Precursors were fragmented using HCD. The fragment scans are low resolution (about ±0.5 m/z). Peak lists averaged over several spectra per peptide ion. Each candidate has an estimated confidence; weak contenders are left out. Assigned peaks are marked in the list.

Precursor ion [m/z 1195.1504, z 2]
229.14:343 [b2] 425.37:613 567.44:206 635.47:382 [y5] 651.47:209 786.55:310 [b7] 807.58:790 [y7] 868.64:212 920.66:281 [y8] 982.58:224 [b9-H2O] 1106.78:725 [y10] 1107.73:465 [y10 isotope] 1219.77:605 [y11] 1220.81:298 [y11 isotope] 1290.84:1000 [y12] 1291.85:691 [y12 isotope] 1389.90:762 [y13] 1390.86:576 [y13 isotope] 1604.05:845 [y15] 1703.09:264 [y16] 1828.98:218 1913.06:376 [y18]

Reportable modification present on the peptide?
Yes. Reportable: oxidation on M3.

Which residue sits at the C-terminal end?
Lysine (K)

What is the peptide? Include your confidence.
{"EVM(+15.99)TPLVDVVAIDAIATLIDFK": "99%"}

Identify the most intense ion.
The annotation at m/z 1290.84 is y12, which stands for the last 12 residues (AIDAIATLIDFK), charge 1+.

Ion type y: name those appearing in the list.
y5, y7, y8, y10, y11, y12, y13, y15, y16 and y18.

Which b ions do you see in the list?
b2 and b7.